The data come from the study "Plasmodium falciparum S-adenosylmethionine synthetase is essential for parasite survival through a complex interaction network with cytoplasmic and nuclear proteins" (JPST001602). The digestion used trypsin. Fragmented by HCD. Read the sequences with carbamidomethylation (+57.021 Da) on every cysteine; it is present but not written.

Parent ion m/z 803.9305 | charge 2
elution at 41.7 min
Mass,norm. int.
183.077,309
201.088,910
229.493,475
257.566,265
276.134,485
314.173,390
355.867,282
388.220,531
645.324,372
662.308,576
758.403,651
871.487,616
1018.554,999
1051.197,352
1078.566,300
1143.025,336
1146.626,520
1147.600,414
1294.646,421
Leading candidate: EALFQFILEQGPSK
Posterior probability: 0.99
Runners-up: none close
Formula: C75H115N17O22
Error: +3.8 ppm
Explained intensity: 63%
Bond coverage: 8 of 13
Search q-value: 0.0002
Measured neutral mass: 1605.846 Da
Residues the ladder does not order: E1-A2, E9-Q10, G11-K14
Peak identities: 1018.55 = y9, 201.09 = b2, 758.40 = y7, 871.49 = y8, 388.22 = y4, 1146.63 = y10, 276.13 = internal FQ, 314.17 = b3, 645.32 = y6, 183.08 = b2-H2O